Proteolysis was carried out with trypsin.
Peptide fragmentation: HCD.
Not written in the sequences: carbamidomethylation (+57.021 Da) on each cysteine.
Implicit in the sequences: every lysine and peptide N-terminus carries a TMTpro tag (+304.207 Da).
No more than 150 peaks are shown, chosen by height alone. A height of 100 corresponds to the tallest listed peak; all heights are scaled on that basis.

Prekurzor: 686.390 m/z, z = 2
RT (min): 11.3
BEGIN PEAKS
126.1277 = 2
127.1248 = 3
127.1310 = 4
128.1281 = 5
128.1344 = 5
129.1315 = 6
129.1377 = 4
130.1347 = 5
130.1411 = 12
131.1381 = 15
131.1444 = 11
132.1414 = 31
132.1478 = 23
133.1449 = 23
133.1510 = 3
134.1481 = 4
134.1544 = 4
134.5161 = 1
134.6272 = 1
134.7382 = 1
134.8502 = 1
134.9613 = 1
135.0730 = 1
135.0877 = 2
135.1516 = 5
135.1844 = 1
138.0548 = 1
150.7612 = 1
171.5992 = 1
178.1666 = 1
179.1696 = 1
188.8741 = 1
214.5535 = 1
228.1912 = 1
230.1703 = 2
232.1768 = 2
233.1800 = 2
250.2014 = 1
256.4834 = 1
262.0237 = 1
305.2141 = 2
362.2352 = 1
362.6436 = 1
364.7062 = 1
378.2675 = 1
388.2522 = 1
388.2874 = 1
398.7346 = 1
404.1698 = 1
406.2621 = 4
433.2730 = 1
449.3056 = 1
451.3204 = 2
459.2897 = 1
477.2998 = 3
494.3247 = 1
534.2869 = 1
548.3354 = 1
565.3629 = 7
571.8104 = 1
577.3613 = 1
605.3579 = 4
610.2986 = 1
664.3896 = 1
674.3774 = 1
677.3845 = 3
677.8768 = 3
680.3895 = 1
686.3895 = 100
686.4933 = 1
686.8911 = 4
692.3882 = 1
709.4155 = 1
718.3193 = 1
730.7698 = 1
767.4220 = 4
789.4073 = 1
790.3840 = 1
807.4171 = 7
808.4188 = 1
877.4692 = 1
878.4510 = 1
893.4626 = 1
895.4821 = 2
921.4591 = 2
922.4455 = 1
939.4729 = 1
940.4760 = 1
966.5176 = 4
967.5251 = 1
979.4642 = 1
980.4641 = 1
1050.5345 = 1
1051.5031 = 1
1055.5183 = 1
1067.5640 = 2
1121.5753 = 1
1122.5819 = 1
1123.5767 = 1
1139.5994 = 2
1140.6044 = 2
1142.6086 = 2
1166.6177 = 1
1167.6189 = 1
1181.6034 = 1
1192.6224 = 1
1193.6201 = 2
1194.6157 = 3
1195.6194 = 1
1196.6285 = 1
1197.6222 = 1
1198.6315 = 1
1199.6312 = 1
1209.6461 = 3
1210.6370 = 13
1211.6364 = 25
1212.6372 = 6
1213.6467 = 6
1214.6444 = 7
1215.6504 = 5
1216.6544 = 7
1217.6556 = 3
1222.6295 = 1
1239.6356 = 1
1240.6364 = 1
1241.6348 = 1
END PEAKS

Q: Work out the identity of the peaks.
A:
m/z 126.1277: reporter ion
m/z 127.1248: reporter ion
m/z 127.1310: reporter ion
m/z 128.1281: reporter ion
m/z 128.1344: reporter ion
m/z 129.1315: reporter ion
m/z 129.1377: reporter ion
m/z 130.1347: reporter ion
m/z 130.1411: reporter ion
m/z 131.1381: reporter ion
m/z 131.1444: reporter ion
m/z 132.1414: reporter ion
m/z 132.1478: reporter ion
m/z 133.1449: reporter ion
m/z 133.1510: reporter ion
m/z 134.1481: reporter ion
m/z 134.1544: reporter ion
m/z 135.1516: reporter ion
m/z 305.2141: tag ion
m/z 378.2675: a1
m/z 406.2621: b1
m/z 449.3056: a2
m/z 451.3204: y1
m/z 459.2897: b2-18
m/z 477.2998: b2
m/z 548.3354: y2-17
m/z 565.3629: y2
m/z 577.3613: a3
m/z 605.3579: b3
m/z 674.3774: b4-18
m/z 677.3845: parent-18^2+
m/z 677.8768: parent-17^2+
m/z 680.3895: y3
m/z 686.3895: parent^2+
m/z 686.8911: parent^2+ 13C
m/z 692.3882: b4
m/z 767.4220: y4
m/z 789.4073: b5-18
m/z 790.3840: b5-17
m/z 807.4171: b5
m/z 808.4188: b5 13C
m/z 877.4692: y5-18
m/z 878.4510: y5-17
m/z 893.4626: a6
m/z 895.4821: y5
m/z 921.4591: b6
m/z 966.5176: y6
m/z 967.5251: y6 13C

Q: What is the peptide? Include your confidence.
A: TAQSDNK
Probability: 0.99

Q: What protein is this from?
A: V-type proton ATPase catalytic subunit A (Atp6v1a, P50516), residues 558 to 564.

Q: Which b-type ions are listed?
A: b1, b2, b3, b4, b5 and b6.

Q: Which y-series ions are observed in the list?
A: y1, y2, y3, y4, y5 and y6.